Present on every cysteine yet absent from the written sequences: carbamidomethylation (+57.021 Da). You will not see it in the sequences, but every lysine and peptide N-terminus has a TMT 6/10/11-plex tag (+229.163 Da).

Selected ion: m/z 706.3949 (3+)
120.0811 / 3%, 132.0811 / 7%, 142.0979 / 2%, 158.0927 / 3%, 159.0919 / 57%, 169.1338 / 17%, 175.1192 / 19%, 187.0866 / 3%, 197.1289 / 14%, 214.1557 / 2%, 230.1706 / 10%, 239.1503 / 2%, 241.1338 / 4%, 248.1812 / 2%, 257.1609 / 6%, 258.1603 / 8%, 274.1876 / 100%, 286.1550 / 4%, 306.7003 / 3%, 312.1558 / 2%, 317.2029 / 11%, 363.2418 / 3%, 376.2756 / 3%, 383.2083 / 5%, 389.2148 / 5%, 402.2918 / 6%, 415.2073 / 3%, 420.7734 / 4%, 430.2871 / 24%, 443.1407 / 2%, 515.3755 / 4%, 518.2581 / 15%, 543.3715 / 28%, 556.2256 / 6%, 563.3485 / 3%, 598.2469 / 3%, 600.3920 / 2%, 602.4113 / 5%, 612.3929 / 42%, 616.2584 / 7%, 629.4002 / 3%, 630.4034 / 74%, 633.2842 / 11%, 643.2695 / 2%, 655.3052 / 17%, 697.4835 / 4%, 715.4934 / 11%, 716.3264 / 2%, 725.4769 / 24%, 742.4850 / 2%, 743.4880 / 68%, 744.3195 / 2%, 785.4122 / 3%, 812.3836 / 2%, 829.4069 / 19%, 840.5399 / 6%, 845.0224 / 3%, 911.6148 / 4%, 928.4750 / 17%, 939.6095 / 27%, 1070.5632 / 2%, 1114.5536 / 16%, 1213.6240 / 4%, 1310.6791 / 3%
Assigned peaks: [(158.09, "y1-NH3"), (159.09, "Imm-W"), (169.13, "int(PV-CO)"), (175.12, "y1"), (197.13, "int(PV)"), (230.17, "cleaved tag"), (257.16, "y2-NH3"), (258.16, "int(VW-CO)"), (274.19, "y2"), (286.16, "int(VW)"), (317.20, "b1"), (383.21, "int(PVW)"), (389.21, "y3"), (402.29, "a2"), (430.29, "b2"), (515.38, "a3"), (518.26, "y4"), (543.37, "b3"), (602.41, "a4"), (612.39, "b4-H2O"), (616.26, "y5-NH3"), (630.40, "b4"), (633.28, "y5"), (715.49, "a5"), (716.33, "y6-CH4SO"), (725.48, "b5-H2O"), (743.49, "b5"), (829.41, "y7-CH4SO"), (840.54, "b6"), (911.61, "a7"), (928.48, "y8-CH4SO"), (939.61, "b7"), (1114.55, "y9-CH4SO"), (1213.62, "y10-CH4SO"), (1310.68, "y11-CH4SO")]
Leading candidate: SLLSLPVWVLM[Oxidation]DEDVR (strong, 90%)
Modified residues: oxidation on M11; Calculated mass: 2116.1441 Da; Error: +8.8 ppm; Explained intensity: 88%; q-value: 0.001; Protein match: Neutrophil cytosol factor 4 (NCF4, Q15080); Position in protein: 115-130; Observed mass: 2116.163 Da; Stretches of unproven order: W8-M11

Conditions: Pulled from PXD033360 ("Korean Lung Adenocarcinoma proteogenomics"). The biological source of the sample is Homo sapiens. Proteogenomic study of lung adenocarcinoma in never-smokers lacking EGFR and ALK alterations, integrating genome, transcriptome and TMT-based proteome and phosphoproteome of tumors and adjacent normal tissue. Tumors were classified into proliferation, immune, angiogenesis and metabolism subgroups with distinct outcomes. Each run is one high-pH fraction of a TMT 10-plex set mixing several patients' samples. Sample details: material: lung tissue; clinical group: never-smoker lung adenocarcinoma without EGFR or ALK alteration; extract: tryptic peptides, high-pH reversed-phase fraction, global proteome; fraction: 24. Cleavage enzyme: trypsin. Acquisition details: instrument Q Exactive, fragmentation HCD.